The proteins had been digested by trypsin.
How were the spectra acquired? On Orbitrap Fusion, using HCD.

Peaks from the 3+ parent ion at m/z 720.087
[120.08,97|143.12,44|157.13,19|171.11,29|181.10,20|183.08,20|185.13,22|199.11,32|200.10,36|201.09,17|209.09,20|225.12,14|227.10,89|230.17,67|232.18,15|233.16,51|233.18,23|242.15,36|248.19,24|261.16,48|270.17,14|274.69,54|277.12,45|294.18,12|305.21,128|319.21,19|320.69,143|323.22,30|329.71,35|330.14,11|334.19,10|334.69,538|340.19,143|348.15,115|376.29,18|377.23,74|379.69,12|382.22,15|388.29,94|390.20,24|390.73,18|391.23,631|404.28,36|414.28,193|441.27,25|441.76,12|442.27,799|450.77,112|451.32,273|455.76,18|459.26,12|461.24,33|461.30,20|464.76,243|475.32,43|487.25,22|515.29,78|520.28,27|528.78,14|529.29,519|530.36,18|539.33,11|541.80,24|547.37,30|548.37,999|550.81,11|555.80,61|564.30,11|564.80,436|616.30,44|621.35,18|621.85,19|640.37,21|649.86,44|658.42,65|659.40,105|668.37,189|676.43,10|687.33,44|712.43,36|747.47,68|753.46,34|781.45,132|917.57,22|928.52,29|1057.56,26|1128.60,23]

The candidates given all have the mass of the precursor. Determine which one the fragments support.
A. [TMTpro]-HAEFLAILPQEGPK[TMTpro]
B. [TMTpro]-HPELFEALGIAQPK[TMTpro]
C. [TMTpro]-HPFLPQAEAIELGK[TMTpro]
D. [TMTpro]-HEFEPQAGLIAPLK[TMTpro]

Candidate B, [TMTpro]-HPELFEALGIAQPK[TMTpro]. Matched b and y fragment ions: 4 for A, 21 for B, 4 for C and 2 for D.

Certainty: high, 99%
Explained peaks: immonium F = 120.08, internal LG-CO = 143.12, internal AL-CO = 157.13, internal LG = 171.11, internal EA-H2O = 183.08, internal AL = 185.13, internal PE-CO = 199.11, internal AQ = 200.10, internal EA = 201.09, internal PE-H2O = 209.09, internal PE = 227.10, internal ALG = 242.15, b2-H2O^2 = 261.16, b2^2 = 270.17, y2^2 = 274.69, internal FE = 277.12, cleaved tag = 305.21, internal FEA-H2O = 330.14, b3^2 = 334.69, internal PEL = 340.19, internal FEA = 348.15, b4-H2O^2 = 382.22, internal ELF = 390.20, b4^2 = 391.23, a1 = 414.28, b1 = 442.27, y1 = 451.32, b5-H2O^2 = 455.76, internal LFEA = 461.24, b5^2 = 464.76, internal PELF = 487.25, b6-H2O^2 = 520.28, b6^2 = 529.29, y2-H2O = 530.36, b2 = 539.33, y2 = 548.37, b7-H2O^2 = 555.80, b7^2 = 564.80, internal PELFE = 616.30, b8^2 = 621.35, b8^2 isotope = 621.85, a3 = 640.37, b9^2 = 649.86, y3-H2O = 658.42, y3-NH3 = 659.40, b3 = 668.37, y3 = 676.43, internal PELFEA = 687.33, y4 = 747.47, a4 = 753.46, b4 = 781.45, y6 = 917.57, b5 = 928.52, b6 = 1057.56, b7 = 1128.60